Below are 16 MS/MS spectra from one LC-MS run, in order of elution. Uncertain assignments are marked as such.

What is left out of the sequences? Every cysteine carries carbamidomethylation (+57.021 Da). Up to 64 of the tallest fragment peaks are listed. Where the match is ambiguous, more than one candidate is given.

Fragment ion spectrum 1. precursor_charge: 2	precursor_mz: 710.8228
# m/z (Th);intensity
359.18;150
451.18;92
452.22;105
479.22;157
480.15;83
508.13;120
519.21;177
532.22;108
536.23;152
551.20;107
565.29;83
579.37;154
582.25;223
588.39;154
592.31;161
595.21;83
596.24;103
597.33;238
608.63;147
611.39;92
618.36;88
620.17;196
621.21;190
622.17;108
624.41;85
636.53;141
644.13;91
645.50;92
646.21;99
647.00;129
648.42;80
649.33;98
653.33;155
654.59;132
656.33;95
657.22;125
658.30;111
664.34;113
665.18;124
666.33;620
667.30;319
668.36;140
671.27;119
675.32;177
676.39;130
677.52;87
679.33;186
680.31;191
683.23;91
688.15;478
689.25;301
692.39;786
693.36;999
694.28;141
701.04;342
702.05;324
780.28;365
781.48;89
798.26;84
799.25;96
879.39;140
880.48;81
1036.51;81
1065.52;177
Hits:
* LNQGEVCTCPSR (confidence 90%)
Assignments: 359.18 (y3); 519.21 (y4); 597.33 (y10(2+)); 620.17 (y5); 780.28 (y6); 879.39 (y7); 880.48 (y7 iso1); 1065.52 (y9)

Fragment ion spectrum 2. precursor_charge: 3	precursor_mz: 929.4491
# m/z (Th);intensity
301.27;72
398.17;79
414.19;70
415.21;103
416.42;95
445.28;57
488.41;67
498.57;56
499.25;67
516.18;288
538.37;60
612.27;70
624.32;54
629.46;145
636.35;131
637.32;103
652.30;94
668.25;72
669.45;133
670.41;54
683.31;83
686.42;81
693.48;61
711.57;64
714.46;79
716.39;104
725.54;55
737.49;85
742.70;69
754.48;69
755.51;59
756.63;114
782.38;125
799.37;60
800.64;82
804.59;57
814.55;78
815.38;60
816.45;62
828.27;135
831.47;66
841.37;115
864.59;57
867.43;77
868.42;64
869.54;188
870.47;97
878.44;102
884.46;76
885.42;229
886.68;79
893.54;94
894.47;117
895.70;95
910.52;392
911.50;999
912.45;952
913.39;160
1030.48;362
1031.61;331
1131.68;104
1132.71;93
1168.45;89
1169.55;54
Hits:
* TTVTDQGASHAVTGTNLTPEGQACIQK isolated at M+1 (confidence 15%)
* TTVTDQGASHAVTGTN[Deamidated]LTPEGQACIQK (confidence 10%)
* TTVTDQ[Deamidated]GASHAVTGTNLTPEGQACIQK (confidence 5%)
* none of these (confidence 70%)
Assignments (best match): 686.42 (b7-17); 800.64 (y15-18(2+)); 804.59 (y7); 828.27 (b17(2+)); 869.54 (b18-18(2+)); 878.44 (b18(2+)); 885.42 (y17-18(2+)); 894.47 (y17(2+)); 1030.48 (y9); 1131.68 (y10); 1132.71 (y10 iso1); 1168.45 (b12); 1169.55 (b12 iso1)

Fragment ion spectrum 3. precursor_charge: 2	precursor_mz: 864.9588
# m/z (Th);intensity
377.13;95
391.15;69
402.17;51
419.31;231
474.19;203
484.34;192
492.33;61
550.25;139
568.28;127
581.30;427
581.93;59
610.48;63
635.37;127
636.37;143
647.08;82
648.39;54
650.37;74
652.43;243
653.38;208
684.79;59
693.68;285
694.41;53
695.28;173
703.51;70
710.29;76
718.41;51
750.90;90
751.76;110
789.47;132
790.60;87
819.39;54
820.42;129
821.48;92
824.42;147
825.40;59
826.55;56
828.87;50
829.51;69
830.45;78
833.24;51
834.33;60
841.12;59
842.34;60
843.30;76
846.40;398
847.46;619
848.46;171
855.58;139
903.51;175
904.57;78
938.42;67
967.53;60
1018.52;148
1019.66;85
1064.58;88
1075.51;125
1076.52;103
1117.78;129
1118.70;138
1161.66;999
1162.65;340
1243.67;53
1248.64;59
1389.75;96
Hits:
* LLDHMVDNHPAPIVR isolated at M+2 (confidence 99%)
Assignments: 484.34 (y4); 635.37 (y6-17); 652.43 (y6); 693.68 (y12(2+)); 750.90 (y13(2+)); 789.47 (y7); 790.60 (y7 iso1); 824.42 (b7); 825.40 (b7 iso1); 903.51 (y8); 904.57 (y8 iso1); 938.42 (b8); 1018.52 (y9); 1019.66 (y9 iso1); 1075.51 (b9); 1076.52 (b9 iso1); 1243.67 (b11); 1248.64 (y11)

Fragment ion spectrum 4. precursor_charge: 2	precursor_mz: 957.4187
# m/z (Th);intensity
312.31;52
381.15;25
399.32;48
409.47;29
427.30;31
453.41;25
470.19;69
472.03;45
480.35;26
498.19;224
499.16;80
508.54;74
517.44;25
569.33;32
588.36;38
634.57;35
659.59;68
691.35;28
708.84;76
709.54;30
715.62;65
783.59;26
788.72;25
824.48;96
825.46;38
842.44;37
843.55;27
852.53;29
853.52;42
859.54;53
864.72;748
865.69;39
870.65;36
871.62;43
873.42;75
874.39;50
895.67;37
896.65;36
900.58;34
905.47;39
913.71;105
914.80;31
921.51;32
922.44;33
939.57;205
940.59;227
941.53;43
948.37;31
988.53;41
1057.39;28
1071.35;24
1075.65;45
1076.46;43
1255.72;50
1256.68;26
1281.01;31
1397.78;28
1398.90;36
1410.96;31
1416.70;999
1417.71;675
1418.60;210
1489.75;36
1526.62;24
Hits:
* DAPDVPDESEAEAAEAAAR (confidence 99%)
Assignments: 381.15 (b4-18); 399.32 (b4); 480.35 (b5-18); 498.19 (b5); 499.16 (b5 iso1); 517.44 (y5); 588.36 (y6); 659.59 (y7); 788.72 (y8); 842.44 (y9-17); 859.54 (y9); 864.72 (y17(2+)); 988.53 (y10); 1075.65 (y11); 1255.72 (b12); 1256.68 (b12 iso1); 1397.78 (b14); 1416.70 (y14); 1417.71 (y14 iso1); 1526.62 (b15)

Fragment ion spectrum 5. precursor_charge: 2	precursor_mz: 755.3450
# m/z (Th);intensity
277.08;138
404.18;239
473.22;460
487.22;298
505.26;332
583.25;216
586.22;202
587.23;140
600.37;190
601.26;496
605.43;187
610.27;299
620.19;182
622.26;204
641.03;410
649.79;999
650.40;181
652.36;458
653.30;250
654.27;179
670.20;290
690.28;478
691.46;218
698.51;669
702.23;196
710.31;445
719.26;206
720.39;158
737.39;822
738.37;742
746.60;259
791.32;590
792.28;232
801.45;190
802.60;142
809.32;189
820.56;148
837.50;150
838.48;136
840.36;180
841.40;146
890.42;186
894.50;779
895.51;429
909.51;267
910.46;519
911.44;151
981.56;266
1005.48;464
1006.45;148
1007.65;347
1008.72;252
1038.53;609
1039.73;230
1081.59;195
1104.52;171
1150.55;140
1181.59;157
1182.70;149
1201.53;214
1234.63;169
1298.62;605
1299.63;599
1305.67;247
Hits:
* FEEVDVTGDDDLR (confidence 90%)
Assignments: 277.08 (b2); 487.22 (b4-18); 505.26 (b4); 620.19 (b5); 690.28 (y6); 691.46 (y6 iso1); 719.26 (b6); 746.60 (precursor-18(2+)); 791.32 (y7); 792.28 (y7 iso1); 820.56 (b7); 890.42 (y8); 1005.48 (y9); 1006.45 (y9 iso1); 1104.52 (y10)

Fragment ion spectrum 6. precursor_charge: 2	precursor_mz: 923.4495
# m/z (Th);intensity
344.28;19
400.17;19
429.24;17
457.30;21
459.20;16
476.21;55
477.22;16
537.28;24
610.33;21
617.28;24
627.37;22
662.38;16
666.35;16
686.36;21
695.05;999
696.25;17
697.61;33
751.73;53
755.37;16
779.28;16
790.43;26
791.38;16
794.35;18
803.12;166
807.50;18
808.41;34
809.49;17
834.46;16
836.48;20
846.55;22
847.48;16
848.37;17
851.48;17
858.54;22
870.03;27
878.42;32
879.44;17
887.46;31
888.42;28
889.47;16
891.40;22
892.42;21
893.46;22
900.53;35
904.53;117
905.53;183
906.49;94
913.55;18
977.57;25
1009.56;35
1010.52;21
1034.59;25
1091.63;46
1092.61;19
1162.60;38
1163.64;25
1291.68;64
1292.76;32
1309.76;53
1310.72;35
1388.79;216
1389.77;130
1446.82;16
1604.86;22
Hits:
* EVDLPPGQYTQAELER isolated at M+1 (confidence 55%)
* EVDLPPGQYTQ[Deamidated]AELER (confidence 25%)
* EVDLPPGQ[Deamidated]YTQAELER (confidence 5%)
* none of these (confidence 15%)
Assignments (best match): 457.30 (b4); 617.28 (y5); 695.05 (y12(2+)); 751.73 (y13(2+)); 808.41 (a8); 836.48 (b8); 846.55 (y7); 858.54 (y15(2+)); 1009.56 (y8); 1010.52 (y8 iso1); 1291.68 (y11); 1292.76 (y11 iso1); 1388.79 (y12); 1389.77 (y12 iso1)

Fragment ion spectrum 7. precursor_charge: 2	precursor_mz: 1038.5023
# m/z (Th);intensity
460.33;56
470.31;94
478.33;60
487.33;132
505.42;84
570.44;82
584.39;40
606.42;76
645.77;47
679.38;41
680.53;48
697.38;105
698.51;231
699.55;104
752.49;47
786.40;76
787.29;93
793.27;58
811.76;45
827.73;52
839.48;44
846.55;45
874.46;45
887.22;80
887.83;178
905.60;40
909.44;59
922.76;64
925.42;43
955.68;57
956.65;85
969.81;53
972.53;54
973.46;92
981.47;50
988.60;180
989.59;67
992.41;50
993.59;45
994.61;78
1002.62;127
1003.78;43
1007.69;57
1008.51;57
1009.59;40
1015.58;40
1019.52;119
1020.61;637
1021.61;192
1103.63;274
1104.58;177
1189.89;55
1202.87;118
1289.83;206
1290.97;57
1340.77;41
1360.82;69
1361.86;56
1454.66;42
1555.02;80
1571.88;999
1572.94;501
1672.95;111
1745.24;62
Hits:
* FANATPNASVDTPALQEMAK (confidence 99%)
Assignments: 460.33 (y4-18); 478.33 (y4); 487.33 (b5-18); 505.42 (b5); 584.39 (b6-18); 606.42 (y5); 698.51 (b7-18); 786.40 (y15(2+)); 787.29 (b8); 846.55 (a9); 874.46 (b9); 887.83 (y8); 955.68 (b10-18); 973.46 (b10); 988.60 (y9); 989.59 (y9 iso1); 1103.63 (y10); 1104.58 (y10 iso1); 1202.87 (y11); 1289.83 (y12); 1290.97 (y12 iso1); 1340.77 (b14-17); 1360.82 (y13); 1361.86 (y13 iso1); 1571.88 (y15); 1572.94 (y15 iso1); 1672.95 (y16)

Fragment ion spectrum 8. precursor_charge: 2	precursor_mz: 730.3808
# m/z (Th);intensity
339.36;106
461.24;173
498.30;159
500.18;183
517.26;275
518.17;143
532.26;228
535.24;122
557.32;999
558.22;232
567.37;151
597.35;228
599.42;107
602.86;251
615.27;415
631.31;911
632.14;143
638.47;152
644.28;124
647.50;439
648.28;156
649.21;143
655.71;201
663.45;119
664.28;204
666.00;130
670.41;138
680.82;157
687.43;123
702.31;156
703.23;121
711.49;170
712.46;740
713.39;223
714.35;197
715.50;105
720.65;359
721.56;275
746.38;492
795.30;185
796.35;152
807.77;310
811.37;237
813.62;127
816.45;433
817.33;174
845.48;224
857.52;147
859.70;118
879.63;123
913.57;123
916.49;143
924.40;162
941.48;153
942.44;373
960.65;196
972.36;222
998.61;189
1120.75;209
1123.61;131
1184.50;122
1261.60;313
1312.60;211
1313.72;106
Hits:
* VVGPFDVVDAGTAGR (confidence 99%)
Assignments: 461.24 (y5); 500.18 (b5); 532.26 (y6); 597.35 (b6-18); 602.86 (y12(2+)); 615.27 (b6); 631.31 (y13(2+)); 647.50 (y7); 680.82 (y14(2+)); 746.38 (y8); 845.48 (y9); 1261.60 (y13)

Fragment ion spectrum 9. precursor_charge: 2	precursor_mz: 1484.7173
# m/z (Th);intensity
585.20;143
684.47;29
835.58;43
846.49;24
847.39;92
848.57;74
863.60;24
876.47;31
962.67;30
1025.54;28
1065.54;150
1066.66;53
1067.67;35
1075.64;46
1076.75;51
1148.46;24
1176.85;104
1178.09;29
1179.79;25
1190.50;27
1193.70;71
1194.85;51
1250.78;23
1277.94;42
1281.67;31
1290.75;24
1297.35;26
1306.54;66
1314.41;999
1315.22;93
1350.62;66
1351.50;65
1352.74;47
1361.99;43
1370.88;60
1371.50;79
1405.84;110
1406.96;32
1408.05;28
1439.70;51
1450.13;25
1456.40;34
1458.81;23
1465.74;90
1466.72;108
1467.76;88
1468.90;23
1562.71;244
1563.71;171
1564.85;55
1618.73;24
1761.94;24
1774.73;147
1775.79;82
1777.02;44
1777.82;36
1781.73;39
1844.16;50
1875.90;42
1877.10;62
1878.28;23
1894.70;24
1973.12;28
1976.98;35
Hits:
* NILPPTINQTTPDPDCDLDYVPNQAR isolated at M+1 (confidence 95%)
Assignments: 585.20 (y5); 684.47 (y6); 835.58 (a8); 846.49 (b8-17); 847.39 (y7); 863.60 (b8); 962.67 (y8); 1176.85 (b11-17); 1190.50 (y10); 1193.70 (b11); 1194.85 (b11 iso1); 1290.75 (b12); 1314.41 (y23(2+)); 1350.62 (y11); 1351.50 (y11 iso1); 1370.88 (y24(2+)); 1405.84 (b13); 1406.96 (b13 iso1); 1465.74 (y12); 1562.71 (y13); 1563.71 (y13 iso1); 1774.73 (y15); 1775.79 (y15 iso1); 1976.98 (y17)

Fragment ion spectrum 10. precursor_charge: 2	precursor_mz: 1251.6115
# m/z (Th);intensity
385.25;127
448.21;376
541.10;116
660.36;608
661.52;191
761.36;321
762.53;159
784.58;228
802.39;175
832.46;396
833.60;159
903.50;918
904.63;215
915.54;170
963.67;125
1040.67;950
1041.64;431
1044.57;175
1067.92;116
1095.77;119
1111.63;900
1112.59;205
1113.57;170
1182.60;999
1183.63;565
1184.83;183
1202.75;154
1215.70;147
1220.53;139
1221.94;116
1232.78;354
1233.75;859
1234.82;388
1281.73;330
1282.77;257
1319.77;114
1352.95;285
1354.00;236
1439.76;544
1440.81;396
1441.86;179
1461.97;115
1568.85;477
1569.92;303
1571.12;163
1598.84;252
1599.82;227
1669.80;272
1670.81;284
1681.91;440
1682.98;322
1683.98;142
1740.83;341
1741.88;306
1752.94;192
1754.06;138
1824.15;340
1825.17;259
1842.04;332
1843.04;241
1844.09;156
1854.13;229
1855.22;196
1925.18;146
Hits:
* EFQTAATALESAVAAHAATPDATTR isolated at M+1 (confidence 90%)
Assignments: 448.21 (y4); 660.36 (y6); 661.52 (y6 iso1); 761.36 (y7); 762.53 (y7 iso1); 802.39 (b8-18); 832.46 (y8); 833.60 (y8 iso1); 903.50 (y9); 904.63 (y9 iso1); 915.54 (b9-18); 1040.67 (y10); 1041.64 (y10 iso1); 1044.57 (b10-18); 1111.63 (y11); 1112.59 (y11 iso1); 1182.60 (y12); 1183.63 (y12 iso1); 1220.53 (b12); 1281.73 (y13); 1282.77 (y13 iso1); 1319.77 (b13); 1439.76 (y15); 1440.81 (y15 iso1); 1568.85 (y16); 1569.92 (y16 iso1); 1598.84 (b16); 1599.82 (b16 iso1); 1669.80 (b17); 1670.81 (b17 iso1); 1681.91 (y17); 1682.98 (y17 iso1); 1740.83 (b18); 1741.88 (b18 iso1); 1752.94 (y18); 1754.06 (y18 iso1); 1842.04 (b19); 1843.04 (b19 iso1); 1854.13 (y19); 1855.22 (y19 iso1); 1925.18 (y20)

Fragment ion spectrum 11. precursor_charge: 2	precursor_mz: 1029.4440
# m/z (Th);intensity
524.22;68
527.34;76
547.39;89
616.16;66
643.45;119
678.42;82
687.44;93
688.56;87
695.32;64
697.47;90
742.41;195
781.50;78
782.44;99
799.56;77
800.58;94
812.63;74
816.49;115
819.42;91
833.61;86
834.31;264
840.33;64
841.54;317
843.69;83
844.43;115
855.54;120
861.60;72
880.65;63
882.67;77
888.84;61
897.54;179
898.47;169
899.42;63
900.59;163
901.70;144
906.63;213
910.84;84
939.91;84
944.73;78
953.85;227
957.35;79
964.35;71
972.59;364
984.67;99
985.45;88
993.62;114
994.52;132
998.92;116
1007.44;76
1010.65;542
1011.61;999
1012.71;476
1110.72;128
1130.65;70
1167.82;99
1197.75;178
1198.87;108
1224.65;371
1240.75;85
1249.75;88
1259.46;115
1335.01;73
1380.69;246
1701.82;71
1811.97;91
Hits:
* CPVTGYGVGGPGFMSDQTLD (confidence 80%)
* none of these (confidence 20%)
Assignments: 678.42 (y6 or b6); 816.49 (b8-18); 834.31 (b8); 1110.72 (y10); 1167.82 (y11); 1224.65 (y12); 1249.75 (b13); 1380.69 (y14 or b14); 1701.82 (y17); 1811.97 (b18)

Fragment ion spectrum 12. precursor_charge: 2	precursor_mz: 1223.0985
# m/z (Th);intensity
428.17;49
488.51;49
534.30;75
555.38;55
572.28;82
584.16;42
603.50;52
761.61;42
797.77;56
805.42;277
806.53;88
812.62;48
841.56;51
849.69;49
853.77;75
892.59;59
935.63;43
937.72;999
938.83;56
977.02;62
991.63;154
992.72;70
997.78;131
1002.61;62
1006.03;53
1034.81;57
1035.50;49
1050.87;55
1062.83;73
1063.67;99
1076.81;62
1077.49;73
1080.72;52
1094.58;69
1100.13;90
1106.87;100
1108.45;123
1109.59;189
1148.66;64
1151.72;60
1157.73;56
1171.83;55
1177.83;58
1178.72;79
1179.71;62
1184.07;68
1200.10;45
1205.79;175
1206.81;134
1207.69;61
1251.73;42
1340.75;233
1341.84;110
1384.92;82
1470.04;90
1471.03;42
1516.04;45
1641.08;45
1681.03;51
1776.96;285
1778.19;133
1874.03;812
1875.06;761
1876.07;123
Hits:
* EVTNQPPPLEYDAWTTDTVLR (confidence 99%)
Assignments: 488.51 (y4); 555.38 (b5-17); 572.28 (b5); 603.50 (y5); 805.42 (y7); 806.53 (y7 iso1); 937.72 (y16(2+)); 991.63 (y8); 992.72 (y8 iso1); 1062.83 (y9); 1100.13 (y19-18(2+)); 1251.73 (b11-17); 1340.75 (y11); 1341.84 (y11 iso1); 1776.96 (y15); 1874.03 (y16); 1875.06 (y16 iso1)

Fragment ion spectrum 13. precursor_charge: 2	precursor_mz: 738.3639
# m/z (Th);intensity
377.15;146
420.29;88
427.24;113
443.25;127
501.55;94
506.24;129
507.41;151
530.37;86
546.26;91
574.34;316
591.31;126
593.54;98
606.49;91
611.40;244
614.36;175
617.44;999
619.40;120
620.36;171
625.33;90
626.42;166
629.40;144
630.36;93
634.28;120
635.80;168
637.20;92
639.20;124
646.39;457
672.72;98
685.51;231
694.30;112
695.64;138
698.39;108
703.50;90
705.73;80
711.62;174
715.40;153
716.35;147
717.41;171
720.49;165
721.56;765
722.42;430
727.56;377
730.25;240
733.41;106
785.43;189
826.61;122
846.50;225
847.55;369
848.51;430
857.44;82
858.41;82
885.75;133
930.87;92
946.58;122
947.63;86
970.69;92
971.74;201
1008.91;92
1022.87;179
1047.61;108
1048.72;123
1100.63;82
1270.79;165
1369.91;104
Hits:
* DALETVLDLESDR (confidence 99%)
Assignments: 377.15 (y3); 506.24 (y4); 530.37 (b5); 611.40 (b6-18); 619.40 (y5); 629.40 (b6); 847.55 (y7); 857.44 (b8); 946.58 (y8); 947.63 (y8 iso1); 970.69 (b9); 1047.61 (y9)

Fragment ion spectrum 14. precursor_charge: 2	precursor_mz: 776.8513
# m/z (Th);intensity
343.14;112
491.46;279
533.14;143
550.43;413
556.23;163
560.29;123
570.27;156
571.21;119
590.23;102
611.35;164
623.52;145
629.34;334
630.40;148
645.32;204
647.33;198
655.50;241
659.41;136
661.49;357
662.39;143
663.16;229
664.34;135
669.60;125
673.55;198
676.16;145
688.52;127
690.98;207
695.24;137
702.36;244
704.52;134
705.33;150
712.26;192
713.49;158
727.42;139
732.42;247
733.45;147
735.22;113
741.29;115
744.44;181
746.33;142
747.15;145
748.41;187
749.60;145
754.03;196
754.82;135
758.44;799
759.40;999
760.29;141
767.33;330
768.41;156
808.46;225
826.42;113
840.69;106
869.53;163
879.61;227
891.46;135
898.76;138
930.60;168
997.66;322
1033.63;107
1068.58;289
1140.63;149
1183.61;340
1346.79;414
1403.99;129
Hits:
* DPEAPIFQVADYGM (confidence 99%)
Assignments: 556.23 (y5); 623.52 (b6); 655.50 (y6); 898.76 (b8); 930.60 (y8); 997.66 (b9); 1068.58 (b10); 1140.63 (y10); 1183.61 (b11); 1346.79 (b12)

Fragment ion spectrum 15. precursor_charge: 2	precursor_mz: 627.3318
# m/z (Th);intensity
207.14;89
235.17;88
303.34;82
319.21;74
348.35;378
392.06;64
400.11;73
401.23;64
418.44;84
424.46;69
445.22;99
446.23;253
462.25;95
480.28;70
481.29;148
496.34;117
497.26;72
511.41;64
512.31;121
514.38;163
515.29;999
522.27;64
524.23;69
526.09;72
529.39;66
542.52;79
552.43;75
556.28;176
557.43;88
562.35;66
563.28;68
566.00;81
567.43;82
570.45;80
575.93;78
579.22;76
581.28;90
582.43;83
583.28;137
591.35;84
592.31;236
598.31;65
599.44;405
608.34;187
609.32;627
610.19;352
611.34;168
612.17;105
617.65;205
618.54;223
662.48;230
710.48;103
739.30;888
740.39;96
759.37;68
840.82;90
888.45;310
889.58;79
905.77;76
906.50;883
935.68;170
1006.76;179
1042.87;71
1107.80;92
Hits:
* YAIPFFPVATQ (confidence 99%)
Assignments: 207.14 (a2); 235.17 (b2); 319.21 (y3); 348.35 (b3); 418.44 (y4); 445.22 (b4); 515.29 (y5); 592.31 (b5); 618.54 (precursor-18(2+)); 662.48 (y6); 739.30 (b6); 740.39 (b6 iso1); 906.50 (y8); 935.68 (b8); 1006.76 (b9); 1107.80 (b10)

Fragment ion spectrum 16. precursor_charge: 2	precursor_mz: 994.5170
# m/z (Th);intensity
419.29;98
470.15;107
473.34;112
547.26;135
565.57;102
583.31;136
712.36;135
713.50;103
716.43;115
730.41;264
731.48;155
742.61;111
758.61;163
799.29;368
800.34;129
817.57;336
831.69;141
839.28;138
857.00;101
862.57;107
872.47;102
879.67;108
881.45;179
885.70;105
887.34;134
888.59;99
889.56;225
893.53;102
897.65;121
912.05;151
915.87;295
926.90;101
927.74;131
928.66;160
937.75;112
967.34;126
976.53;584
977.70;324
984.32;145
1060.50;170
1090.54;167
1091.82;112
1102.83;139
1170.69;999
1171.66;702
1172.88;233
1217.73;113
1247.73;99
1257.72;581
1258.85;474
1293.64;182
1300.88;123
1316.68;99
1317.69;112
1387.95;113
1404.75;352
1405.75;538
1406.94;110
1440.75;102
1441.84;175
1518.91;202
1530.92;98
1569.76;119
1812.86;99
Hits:
* EPGALDFIAKNTSWGAGPR isolated at M+1 (confidence 50%)
* none of these (confidence 50%)
Assignments: 473.34 (y9(2+)); 583.31 (b6); 712.36 (b7-18 or y7-18); 730.41 (y7 or b7); 1257.72 (y12); 1258.85 (y12 iso1); 1316.68 (a13); 1404.75 (y13); 1530.92 (b14); 1569.76 (b15-18); 1812.86 (b18)

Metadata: organism=Myxococcus xanthus DK 1622. Colony cells at interaction zone scraped from CTT agar, sonicated in PBS, reduced/alkylated, filter desalted, trypsin in-solution digest, ZipTip C18; nano-LC C18 (Reprosil) 120 min gradient, LTQ Orbitrap Velos Pro, DDA top10 CID. Experimental condition: strain: DK1622; material: colony cells from interaction zone; medium: CTT agar (1.5%); pairing: wild type with wild type (non-boundary); genotype: wild type. Digestion enzyme: trypsin. For these measurements the instrument was LTQ Orbitrap Velos and fragmentation was done by CID. Fragment masses are of low resolution, good to about 0.5 m/z.